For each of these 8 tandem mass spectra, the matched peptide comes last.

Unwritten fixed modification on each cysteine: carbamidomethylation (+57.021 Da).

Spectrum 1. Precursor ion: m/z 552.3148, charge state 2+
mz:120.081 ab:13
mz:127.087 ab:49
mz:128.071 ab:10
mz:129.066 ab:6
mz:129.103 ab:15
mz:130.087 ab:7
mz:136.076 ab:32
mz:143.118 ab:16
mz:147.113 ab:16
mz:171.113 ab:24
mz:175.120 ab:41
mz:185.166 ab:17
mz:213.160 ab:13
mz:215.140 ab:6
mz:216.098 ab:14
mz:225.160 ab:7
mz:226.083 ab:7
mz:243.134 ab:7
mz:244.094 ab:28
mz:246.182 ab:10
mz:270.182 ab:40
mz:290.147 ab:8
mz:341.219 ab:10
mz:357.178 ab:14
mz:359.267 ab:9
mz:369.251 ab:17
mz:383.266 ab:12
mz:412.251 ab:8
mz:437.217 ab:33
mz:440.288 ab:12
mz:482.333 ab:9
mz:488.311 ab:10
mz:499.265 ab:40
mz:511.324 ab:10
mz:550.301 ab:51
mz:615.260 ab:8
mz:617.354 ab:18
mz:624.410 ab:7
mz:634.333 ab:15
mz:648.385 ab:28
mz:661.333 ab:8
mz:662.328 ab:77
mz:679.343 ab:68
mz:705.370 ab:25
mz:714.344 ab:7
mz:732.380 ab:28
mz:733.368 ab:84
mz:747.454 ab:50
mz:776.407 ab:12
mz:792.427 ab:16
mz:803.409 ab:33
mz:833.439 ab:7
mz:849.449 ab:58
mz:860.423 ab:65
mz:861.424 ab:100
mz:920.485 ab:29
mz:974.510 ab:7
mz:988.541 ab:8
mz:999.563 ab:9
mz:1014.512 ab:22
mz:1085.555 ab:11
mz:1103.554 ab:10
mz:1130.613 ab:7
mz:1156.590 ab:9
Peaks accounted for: imm. F (120.081) | y1 (175.120) | a2 (216.098) | b2-H2O (226.083) | b2 (244.094) | b3 (357.178) | y5 (648.385) | y6 (747.454)
What it could be: {"NEIVNFVLR": "90%"}
Matched intensity: 13% | Backbone bonds with an ion: 4 of 8 | Measured neutral mass: 1102.615 Da

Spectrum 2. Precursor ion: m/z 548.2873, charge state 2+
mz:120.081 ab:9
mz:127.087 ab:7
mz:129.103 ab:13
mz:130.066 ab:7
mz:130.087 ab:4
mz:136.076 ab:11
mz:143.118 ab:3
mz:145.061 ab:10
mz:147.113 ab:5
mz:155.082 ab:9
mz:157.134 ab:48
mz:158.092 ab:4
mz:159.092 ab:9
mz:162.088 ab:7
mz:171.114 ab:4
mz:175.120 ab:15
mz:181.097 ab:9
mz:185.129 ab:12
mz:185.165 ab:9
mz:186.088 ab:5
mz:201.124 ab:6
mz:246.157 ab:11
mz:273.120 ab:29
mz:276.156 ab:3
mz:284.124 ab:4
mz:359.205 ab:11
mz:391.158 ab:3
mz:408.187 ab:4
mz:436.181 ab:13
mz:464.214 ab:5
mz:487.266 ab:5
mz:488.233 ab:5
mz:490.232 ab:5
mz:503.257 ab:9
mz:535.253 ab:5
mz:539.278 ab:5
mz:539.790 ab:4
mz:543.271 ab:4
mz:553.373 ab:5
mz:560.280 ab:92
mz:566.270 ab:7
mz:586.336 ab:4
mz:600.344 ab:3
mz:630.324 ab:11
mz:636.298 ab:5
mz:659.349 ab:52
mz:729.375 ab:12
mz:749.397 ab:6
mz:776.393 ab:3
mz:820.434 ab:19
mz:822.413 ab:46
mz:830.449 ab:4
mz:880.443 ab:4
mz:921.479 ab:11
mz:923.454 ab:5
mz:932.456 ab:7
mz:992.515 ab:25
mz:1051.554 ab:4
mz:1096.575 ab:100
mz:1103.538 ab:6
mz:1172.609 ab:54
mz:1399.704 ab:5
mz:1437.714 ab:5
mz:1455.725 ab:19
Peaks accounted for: y1-H2O (129.103) | y1-NH3 (130.087) | imm. Y (136.076) | y1 (147.113) | y2 (276.156) | parent-H2O 2+ (539.278) | b7 (820.434)
What it could be: {"QLQSSYIEK": "85%", "another sequence or form": "15%"}
Matched intensity: 7% | Backbone bonds with an ion: 2 of 8 | From protein: DUF4276 family protein (DA103_24665, A0A2T4XT51) | Position in protein: 57-65 | Measured neutral mass: 1094.560 Da

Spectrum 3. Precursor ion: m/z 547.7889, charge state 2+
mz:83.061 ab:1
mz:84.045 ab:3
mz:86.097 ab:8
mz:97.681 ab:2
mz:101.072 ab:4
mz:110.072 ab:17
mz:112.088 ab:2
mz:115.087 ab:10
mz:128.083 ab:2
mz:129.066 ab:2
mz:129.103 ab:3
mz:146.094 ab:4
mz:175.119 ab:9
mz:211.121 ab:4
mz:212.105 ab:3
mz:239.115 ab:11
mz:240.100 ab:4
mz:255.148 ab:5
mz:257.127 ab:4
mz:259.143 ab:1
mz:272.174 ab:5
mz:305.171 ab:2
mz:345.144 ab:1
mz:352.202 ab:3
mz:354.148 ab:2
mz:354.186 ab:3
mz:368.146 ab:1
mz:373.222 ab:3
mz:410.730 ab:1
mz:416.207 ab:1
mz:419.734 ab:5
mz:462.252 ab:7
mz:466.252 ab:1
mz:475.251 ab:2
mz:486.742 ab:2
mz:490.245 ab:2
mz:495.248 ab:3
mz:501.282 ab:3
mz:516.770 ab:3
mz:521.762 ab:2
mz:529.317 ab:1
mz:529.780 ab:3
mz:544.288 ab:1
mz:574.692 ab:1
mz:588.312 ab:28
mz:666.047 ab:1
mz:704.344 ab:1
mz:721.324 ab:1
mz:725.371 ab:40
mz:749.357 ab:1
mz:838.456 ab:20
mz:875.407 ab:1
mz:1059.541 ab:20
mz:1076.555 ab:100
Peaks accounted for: imm. Q-NH3 (84.045) | imm. L/I (86.097) | a1 (101.072) | imm. H (110.072) | imm. R-NH3 (112.088) | y1 (175.119) | b2-H2O (239.115) | b2-NH3 (240.100) | y2-NH3 (255.148) | b2 (257.127) | y2 (272.174) | b3-H2O (352.202) | y6-H2O 2+ (354.186) | y3 (373.222) | y7-H2O 2+ (410.730) | y7 2+ (419.734) | y8-NH3 2+ (475.251) | b4-NH3 (490.245) | y4 (501.282) | y5 (588.312) | b6-H2O (704.344) | y6 (725.371) | y7 (838.456)
What it could be: {"QQLHSQTPR": "99%"}
Matched intensity: 49% | Backbone bonds with an ion: 7 of 8 | Measured neutral mass: 1093.563 Da

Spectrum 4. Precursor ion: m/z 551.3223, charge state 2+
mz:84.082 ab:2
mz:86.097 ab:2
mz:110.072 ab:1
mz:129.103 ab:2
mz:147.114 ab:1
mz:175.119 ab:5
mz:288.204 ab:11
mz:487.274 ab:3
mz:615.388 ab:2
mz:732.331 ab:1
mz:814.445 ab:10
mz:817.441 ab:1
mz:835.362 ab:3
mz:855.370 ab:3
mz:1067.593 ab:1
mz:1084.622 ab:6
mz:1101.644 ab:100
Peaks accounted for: imm. K-NH3 (84.082) | imm. L/I (86.097) | y1 (175.119) | y2 (288.204) | y8 2+ (487.274) | y5 (615.388) | b7 (814.445) | y7 (817.441) | parent (1101.644)
What it could be: {"KRSDVVEIR": "99%"}
Matched intensity: 89% | Backbone bonds with an ion: 5 of 8 | Measured neutral mass: 1100.630 Da

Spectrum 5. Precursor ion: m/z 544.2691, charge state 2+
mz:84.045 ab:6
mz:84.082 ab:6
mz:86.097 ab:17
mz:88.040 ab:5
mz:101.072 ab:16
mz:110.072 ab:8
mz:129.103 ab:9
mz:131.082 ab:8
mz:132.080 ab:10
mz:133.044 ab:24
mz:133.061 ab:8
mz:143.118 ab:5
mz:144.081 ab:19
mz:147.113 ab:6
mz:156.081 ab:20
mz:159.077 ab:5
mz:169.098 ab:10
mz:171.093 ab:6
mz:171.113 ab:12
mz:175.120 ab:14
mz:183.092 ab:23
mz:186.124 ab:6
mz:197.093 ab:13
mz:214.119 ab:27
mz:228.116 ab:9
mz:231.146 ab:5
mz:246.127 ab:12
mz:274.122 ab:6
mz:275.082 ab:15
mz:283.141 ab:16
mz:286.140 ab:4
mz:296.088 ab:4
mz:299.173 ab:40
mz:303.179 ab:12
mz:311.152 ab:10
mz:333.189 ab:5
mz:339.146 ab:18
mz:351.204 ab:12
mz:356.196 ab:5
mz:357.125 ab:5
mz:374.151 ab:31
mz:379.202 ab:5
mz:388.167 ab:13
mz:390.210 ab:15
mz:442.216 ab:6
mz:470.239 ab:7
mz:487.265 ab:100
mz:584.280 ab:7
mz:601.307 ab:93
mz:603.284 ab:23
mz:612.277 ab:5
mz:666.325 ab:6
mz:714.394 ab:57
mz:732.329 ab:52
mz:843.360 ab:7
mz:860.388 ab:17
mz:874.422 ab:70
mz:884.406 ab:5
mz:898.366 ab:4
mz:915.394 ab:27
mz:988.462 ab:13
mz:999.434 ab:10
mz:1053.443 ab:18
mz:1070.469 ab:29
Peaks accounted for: imm. L/I (86.097) | internal GT-CO (131.082) | imm. C(cam) (133.044) | internal GT (159.077) | y1 (175.120) | a2 (186.124) | b2-NH3 (197.093) | b2 (214.119) | internal CI-CO (246.127) | internal CI (274.122) | internal NC (275.082) | y3 (333.189) | b3-NH3 (357.125) | b3 (374.151) | internal NCI (388.167) | y4 (390.210) | y5-NH3 (470.239) | y5 (487.265) | y6-NH3 (584.280) | y6 (601.307) | y7 (714.394) | y8 (874.422) | y9 (988.462)
What it could be: {"VNCINPGGTR": "99%"}
Matched intensity: 52% | Backbone bonds with an ion: 8 of 9 | Measured neutral mass: 1086.524 Da

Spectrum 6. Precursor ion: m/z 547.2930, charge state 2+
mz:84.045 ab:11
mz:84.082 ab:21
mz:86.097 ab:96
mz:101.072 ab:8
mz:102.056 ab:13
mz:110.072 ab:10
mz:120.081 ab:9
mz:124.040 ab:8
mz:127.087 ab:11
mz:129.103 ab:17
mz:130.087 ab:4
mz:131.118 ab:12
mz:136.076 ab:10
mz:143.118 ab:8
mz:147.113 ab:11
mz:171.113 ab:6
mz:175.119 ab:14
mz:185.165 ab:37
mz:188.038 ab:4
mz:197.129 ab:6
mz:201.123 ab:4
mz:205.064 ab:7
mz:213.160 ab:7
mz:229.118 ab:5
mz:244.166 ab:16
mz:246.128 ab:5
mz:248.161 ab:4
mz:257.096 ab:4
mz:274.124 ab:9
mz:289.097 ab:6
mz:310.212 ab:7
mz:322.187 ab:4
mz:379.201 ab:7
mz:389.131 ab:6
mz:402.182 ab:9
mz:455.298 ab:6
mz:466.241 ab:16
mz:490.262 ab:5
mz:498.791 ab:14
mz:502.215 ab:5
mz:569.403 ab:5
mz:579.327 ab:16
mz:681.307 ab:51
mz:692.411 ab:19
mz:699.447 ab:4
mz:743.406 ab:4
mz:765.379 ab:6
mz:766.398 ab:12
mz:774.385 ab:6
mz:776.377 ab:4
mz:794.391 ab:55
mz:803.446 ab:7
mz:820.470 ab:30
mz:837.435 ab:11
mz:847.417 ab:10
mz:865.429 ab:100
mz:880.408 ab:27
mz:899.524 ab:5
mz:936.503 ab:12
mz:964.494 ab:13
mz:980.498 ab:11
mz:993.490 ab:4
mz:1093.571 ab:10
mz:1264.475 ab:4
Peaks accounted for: imm. Q-NH3 (84.045) | imm. L/I (86.097) | imm. Q (101.072) | imm. Y (136.076) | y1 (175.119) | a2 (246.128) | b2 (274.124) | b3 (402.182) | y3 (466.241) | y4 (579.327) | y5 (692.411) | b6-NH3 (774.385) | y6-NH3 (803.446) | y6 (820.470) | y7 (980.498)
What it could be: {"ICQLIYQR": "99%"}
Matched intensity: 30% | Backbone bonds with an ion: 6 of 7 | Measured neutral mass: 1092.571 Da

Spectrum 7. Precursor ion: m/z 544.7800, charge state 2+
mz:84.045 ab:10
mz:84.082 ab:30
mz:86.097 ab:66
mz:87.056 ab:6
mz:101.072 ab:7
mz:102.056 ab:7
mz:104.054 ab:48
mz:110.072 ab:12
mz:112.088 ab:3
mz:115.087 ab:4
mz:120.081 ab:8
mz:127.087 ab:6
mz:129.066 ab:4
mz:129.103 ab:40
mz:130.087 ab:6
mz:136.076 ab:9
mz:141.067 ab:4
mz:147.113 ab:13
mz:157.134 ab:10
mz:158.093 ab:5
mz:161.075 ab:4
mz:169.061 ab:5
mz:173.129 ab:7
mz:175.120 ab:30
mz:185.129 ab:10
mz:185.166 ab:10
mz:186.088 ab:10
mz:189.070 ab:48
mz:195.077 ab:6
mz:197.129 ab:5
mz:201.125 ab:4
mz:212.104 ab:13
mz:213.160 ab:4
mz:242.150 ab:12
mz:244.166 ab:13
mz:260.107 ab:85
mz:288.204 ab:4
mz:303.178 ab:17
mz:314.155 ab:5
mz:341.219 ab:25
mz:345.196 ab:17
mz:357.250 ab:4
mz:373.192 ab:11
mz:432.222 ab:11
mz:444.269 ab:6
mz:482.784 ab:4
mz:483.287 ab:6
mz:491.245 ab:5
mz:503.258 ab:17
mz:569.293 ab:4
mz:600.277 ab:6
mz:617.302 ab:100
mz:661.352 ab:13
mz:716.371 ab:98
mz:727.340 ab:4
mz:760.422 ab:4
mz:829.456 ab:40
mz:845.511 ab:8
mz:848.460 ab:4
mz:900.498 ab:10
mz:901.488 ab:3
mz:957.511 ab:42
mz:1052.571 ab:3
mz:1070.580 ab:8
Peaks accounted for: imm. E-H2O (84.045) | imm. L/I (86.097) | imm. N (87.056) | imm. Q (101.072) | imm. E (102.056) | imm. M (104.054) | imm. R-NH3 (112.088) | internal GA (129.066) | internal AL-CO (157.134) | y1-NH3 (158.093) | a2 (161.075) | y1 (175.120) | internal AL (185.129) | internal LV-CO (185.166) | internal NA (186.088) | b2 (189.070) | internal LV (213.160) | internal GAL (242.150) | b3 (260.107) | y2 (303.178) | internal GALV (341.219) | a4 (345.196) | b4 (373.192) | y3 (432.222) | y4 (503.258) | y5-NH3 (600.277) | y5 (617.302) | y6 (716.371) | y7 (829.456) | y8 (900.498) | y9 (957.511)
What it could be: {"MGALVNAEQR": "99%"}
Matched intensity: 74% | Backbone bonds with an ion: 9 of 9 | Measured neutral mass: 1087.545 Da

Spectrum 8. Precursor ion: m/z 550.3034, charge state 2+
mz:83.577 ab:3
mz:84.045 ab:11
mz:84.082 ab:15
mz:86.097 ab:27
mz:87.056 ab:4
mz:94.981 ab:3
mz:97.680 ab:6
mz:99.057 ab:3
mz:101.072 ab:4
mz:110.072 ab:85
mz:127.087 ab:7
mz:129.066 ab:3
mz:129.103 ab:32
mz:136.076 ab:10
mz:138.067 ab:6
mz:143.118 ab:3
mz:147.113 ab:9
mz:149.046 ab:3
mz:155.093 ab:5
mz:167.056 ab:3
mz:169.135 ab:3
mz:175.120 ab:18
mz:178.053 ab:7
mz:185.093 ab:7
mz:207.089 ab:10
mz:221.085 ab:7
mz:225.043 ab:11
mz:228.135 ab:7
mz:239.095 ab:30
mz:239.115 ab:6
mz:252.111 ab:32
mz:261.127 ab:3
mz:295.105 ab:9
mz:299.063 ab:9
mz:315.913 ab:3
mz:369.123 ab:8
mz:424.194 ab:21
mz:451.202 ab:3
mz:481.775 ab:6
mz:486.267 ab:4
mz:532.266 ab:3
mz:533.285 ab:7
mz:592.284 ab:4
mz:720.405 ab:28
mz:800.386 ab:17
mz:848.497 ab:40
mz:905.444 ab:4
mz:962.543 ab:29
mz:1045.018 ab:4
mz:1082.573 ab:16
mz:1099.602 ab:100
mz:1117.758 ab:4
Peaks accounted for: imm. E-H2O (84.045) | imm. K-NH3 (84.082) | imm. L/I (86.097) | imm. N (87.056) | imm. H (110.072) | y1 (175.120) | b2 (252.111) | y8 2+ (481.775) | y6 (720.405) | y7 (848.497) | y8 (962.543) | parent (1099.602)
What it could be: {"HNKGEFVLR": "98%"}
Matched intensity: 56% | Backbone bonds with an ion: 4 of 8 | Measured neutral mass: 1098.592 Da

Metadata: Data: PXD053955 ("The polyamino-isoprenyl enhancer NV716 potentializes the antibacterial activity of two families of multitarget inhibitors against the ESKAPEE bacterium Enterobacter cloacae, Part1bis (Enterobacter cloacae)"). Organism: Enterobacter cloacae. The study tests whether the membrane-permeabilizing enhancer NV716 lets oxadiazolone (OX) and cyclipostin/cyclophostin (CyC) inhibitors act on Enterobacter cloacae. It identifies their protein targets by click-chemistry activity-based protein profiling. Cultures were treated with alkyne probes iBPyneOX or CyC32yne plus NV716, or DMSO plus NV716 as the control. Biotin-clicked proteins were enriched on streptavidin and compared by label-free quantification. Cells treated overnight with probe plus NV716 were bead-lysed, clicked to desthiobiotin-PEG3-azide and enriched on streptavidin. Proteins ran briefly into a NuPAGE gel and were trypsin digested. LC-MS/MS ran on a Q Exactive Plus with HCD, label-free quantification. Sample details: strain: ATCC 23355; material: cell lysate; extract: streptavidin enrichment of click-labelled proteins. Enzymatic digestion was performed using trypsin. Acquisition was done on Q Exactive Plus. Where isotope peaks gave a fragment's charge, it was converted to its singly charged m/z.